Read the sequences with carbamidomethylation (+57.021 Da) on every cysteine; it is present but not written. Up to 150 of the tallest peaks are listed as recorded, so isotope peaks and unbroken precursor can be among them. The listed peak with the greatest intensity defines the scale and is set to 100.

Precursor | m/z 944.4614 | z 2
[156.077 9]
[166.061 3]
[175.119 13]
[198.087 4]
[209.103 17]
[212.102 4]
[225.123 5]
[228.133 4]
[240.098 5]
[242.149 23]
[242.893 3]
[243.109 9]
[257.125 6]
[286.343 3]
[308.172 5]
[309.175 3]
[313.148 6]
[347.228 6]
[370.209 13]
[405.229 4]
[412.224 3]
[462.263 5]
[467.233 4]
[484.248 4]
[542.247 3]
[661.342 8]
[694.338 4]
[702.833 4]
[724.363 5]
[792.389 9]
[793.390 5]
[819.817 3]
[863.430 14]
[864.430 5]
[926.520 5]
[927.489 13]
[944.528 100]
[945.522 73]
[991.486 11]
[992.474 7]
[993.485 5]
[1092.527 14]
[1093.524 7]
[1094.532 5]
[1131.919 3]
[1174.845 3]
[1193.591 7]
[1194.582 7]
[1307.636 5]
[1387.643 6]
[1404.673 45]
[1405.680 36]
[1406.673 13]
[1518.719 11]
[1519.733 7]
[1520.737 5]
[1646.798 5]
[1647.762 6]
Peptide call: IQQNPNTTQAMANAMVR
Estimated confidence: firm
Share of listed intensity explained: 51%; Neutral mass: 1886.908 Da; Residues whose order the peaks leave open: I1-Q2, A12-A14, M15-V16
Fragment assignments: 175.119 y1 | 212.102 int(NP) | 225.123 b2-NH3 | 242.149 b2 | 243.109 int(QN) | 257.125 int(QQ) | 313.148 int(PNT) | 370.209 b3 | 405.229 y3 | 467.233 b4-NH3 | 484.248 b4 | 661.342 y6 | 694.338 y13-NH3++ | 702.833 y13++ | 792.389 y7 | 793.390 y7 isotope | 863.430 y8 | 864.430 y8 isotope | 991.486 y9 | 1092.527 y10 | 1093.524 y10 isotope | 1094.532 y10 2nd isotope | 1193.591 y11 | 1307.636 y12 | 1387.643 y13-NH3 | 1404.673 y13 | 1405.680 y13 isotope | 1406.673 y13 2nd isotope | 1518.719 y14 | 1519.733 y14 isotope | 1520.737 y14 2nd isotope | 1646.798 y15

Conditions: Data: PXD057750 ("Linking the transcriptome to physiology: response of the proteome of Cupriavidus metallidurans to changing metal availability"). This sample is of Cupriavidus metallidurans CH34 origin. Recorded for this sample: medium: Tris-buffered mineral salt medium with sodium gluconate. Protein cleavage by trypsin. Precursors were fragmented using HCD; instrument: Orbitrap Exploris 480.